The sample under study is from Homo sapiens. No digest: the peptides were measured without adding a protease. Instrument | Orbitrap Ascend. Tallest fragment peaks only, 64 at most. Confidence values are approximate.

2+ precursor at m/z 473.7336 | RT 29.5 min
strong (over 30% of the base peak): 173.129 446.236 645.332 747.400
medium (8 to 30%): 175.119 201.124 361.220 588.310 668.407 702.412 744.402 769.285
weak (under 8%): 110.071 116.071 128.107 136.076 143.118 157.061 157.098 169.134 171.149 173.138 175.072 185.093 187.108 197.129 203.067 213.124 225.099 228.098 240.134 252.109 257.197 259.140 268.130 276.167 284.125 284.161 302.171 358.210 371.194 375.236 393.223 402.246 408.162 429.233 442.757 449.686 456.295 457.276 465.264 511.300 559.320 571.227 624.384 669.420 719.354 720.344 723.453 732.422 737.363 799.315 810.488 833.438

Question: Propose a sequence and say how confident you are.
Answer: DSVGGELNR
Match probability: 0.99

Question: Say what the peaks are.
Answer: 175.072 -> a2 | 175.119 -> y1 | 203.067 -> b2 | 284.125 -> b3-H2O | 402.246 -> y3 | 588.310 -> y5 | 645.332 -> y6 | 744.402 -> y7